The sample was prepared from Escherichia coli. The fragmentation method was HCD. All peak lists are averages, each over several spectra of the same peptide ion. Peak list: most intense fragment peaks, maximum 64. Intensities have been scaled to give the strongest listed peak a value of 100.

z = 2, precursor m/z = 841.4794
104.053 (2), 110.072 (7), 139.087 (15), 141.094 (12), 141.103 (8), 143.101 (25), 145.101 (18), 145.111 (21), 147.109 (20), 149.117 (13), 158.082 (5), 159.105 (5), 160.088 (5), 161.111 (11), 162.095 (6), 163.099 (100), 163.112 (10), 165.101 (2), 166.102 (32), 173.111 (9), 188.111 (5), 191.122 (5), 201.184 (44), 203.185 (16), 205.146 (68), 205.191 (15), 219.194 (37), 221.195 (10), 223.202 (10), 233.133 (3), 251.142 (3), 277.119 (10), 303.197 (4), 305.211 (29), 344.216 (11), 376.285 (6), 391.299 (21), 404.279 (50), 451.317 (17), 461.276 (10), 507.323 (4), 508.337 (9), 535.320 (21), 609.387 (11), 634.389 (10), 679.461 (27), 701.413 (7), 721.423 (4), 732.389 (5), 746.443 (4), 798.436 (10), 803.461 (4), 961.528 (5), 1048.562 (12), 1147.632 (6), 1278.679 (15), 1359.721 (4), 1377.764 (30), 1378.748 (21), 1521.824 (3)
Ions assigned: 451.32 y1 +K[+304.2054], 508.34 y2 +G, 609.39 y3 +T, 746.44 y4 +H, 803.46 y5 +G, 961.53 y7 +GT, 1048.56 y8 +S, 1147.63 y9 +V, 1278.68 y10 +M, 404.28 b1 +[+304.2054]-V, 535.32 b2 +M, 634.39 b3 +V, 721.42 b4 +S, 376.29 a1, 507.32 a2, 104.05 immonium M, 110.07 immonium H, 305.21 whole tag
Best hit: [+304.2054]-VMVSGTGHTGK[+304.2054] (99%)
Modifications: an iTRAQ 8-plex tag on the N-terminus and an iTRAQ 8-plex tag on K11; Chemical formula: C58[13C]14H124N20[15N]2O21S; Explained intensity: 24%; Protein: Putative selenoprotein YdfZ (ydfZ, P64463); Location: 17-27; Protein's organism: Escherichia coli; Order not fixed by the main ion series: G5-T6